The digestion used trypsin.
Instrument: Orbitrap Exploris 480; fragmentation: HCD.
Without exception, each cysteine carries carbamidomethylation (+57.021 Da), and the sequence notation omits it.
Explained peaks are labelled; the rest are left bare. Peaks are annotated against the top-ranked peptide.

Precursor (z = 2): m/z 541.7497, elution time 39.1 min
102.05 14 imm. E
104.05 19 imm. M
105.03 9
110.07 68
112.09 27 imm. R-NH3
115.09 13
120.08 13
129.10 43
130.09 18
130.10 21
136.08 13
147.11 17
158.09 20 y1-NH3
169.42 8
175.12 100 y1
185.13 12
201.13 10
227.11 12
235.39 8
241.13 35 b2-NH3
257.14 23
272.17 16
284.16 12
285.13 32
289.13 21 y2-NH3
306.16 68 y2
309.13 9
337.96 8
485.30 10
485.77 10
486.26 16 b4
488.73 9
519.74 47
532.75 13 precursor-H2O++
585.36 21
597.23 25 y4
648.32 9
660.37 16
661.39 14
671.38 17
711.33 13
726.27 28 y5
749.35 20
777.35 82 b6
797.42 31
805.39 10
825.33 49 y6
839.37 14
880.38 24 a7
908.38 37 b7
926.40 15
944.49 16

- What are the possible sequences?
  TRVECMMR [firm]

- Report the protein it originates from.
  Biotin carboxylase (accC1, Q1MHI3, Rhizobium johnstonii), residues 395 to 402 (not unique: other genes encoding it, 6).

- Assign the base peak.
  m/z 175.12 is assigned as y1, that is, the last residue (R), charge 1+.

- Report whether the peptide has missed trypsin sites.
  The enzyme failed to cut after R2, giving a count of 1.

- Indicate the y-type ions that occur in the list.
  y1, y2, y4, y5 and y6.